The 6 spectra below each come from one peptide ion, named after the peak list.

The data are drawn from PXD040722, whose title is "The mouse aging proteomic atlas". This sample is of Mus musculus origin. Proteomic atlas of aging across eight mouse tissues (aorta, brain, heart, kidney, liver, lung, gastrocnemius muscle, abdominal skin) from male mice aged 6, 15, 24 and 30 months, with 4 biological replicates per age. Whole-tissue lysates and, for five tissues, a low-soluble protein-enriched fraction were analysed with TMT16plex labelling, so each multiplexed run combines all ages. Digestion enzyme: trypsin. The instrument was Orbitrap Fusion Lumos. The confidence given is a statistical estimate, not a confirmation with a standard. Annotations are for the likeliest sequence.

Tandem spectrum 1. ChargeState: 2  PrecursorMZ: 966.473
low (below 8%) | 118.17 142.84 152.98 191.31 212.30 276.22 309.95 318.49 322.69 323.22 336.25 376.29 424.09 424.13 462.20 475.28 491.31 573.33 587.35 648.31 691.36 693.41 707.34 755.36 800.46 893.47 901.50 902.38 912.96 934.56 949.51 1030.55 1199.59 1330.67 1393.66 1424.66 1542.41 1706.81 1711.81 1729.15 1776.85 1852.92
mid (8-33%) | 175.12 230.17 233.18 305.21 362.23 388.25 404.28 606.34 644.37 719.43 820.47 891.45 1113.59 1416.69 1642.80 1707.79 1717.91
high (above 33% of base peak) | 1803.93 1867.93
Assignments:
y1	175.12
y5	573.33
y7	800.46
y8	901.50
y9	1030.55
y12	1393.66
b4	755.36
y10-CH4SO	1113.59
y13-CH4SO	1416.69
b2-CH4SO	475.28
b4-CH4SO	691.36
cleaved tag	305.21
Putative peptide: (tmtpro)-M(ox)SSEM(ox)ETNIVAVER
ID confidence: strong
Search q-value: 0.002 | Neutral mass: 1930.931 Da

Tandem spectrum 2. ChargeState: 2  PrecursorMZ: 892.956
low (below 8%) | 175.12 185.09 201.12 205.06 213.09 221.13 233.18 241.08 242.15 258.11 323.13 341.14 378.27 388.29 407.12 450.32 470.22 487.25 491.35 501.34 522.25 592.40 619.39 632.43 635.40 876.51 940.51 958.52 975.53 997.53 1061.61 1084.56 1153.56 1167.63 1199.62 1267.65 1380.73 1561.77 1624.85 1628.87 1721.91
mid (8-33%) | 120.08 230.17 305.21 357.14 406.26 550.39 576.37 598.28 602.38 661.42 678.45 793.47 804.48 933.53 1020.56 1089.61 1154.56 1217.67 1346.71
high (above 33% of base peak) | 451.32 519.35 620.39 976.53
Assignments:
y1	175.12
y4	522.25
b1	406.26
b2	519.35
b3	576.37
b2-H2O	501.34
a1	378.27
a2	491.35
cleaved tag	305.21
Putative peptide: [+304.2071]-TLGGSIAPM[+15.9949]DVC[+45.9877]VR
ID confidence: strong
Neutral mass: 1783.897 Da

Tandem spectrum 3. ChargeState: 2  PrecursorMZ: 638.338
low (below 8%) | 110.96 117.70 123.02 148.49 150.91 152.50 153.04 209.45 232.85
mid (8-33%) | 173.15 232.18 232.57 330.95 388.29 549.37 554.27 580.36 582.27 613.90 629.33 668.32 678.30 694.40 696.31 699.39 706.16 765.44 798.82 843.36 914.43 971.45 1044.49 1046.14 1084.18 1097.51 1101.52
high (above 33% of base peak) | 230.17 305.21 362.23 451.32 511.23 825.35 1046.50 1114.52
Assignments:
y1	451.32
y2	580.36
y4	694.40
y5	765.44
y6	914.43
b1	362.23
b2	511.23
b3	582.27
b5	696.31
b6	825.35
b5-H2O	678.30
a3	554.27
precursor-H2O++	629.33
cleaved tag	305.21
Putative peptide: [+304.2071]-GC[+45.9877]AGGEK[+304.2071]
ID confidence: strong
Neutral mass: 1274.661 Da

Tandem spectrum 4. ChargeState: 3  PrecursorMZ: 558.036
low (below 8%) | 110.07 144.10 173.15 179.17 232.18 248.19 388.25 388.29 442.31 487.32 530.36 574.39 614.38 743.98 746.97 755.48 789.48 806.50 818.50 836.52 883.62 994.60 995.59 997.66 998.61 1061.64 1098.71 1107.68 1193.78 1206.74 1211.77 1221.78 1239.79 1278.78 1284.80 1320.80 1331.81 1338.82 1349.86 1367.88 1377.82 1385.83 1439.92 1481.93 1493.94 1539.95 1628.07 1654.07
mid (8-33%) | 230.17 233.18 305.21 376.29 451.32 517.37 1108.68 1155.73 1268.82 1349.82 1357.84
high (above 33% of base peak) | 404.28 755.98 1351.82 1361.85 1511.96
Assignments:
y1	451.32
y2	883.62
y2++	442.31
y3	997.66
y4	1098.71
y5	1155.73
y6	1268.82
b1	404.28
b2	517.37
b3	574.39
b5	789.48
b6	1221.78
a1	376.29
a6	1193.78
cleaved tag	305.21
Putative peptide: (tmtpro)-VIGTNK(tmtpro)K(tmtpro)
ID confidence: very strong
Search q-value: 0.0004 | Neutral mass: 1671.086 Da

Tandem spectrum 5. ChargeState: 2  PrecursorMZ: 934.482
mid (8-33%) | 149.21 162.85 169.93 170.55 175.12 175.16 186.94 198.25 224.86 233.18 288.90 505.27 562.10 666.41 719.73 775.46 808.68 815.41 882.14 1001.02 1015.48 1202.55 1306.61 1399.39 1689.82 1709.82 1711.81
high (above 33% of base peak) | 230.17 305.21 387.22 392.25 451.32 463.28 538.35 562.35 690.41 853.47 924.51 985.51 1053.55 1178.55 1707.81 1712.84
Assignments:
y1	451.32
y2	538.35
y3	666.41
y4	815.41
y6	1015.48
y7	1178.55
y8	1306.61
b1	392.25
b2	463.28
b3	562.35
b4	690.41
b5	853.47
b6	924.51
b7	1053.55
b8	1202.55
cleaved tag	305.21
Putative peptide: [+304.2071]-SAVQYAEC[+45.9877]QSK[+304.2071]
ID confidence: strong
Neutral mass: 1866.949 Da

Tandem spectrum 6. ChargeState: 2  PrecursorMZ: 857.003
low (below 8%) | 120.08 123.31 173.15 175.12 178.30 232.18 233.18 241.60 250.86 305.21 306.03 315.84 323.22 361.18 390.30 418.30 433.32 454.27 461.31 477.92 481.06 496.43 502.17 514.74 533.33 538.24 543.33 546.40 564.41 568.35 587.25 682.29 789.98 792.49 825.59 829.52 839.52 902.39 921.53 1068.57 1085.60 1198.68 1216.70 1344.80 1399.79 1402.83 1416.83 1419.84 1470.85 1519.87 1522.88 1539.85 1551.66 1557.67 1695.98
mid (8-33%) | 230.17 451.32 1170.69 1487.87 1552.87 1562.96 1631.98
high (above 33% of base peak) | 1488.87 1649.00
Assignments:
y1	451.32
y2	564.41
y4	792.49
y6	1068.57
b1	461.31
b5	921.53
b7-CH4SO	1085.60
a1	433.32
a2	546.40
cleaved tag	305.21
Putative peptide: (tmtpro)-RLAM(ox)ENNIK(tmtpro)
ID confidence: strong
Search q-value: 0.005 | Neutral mass: 1711.991 Da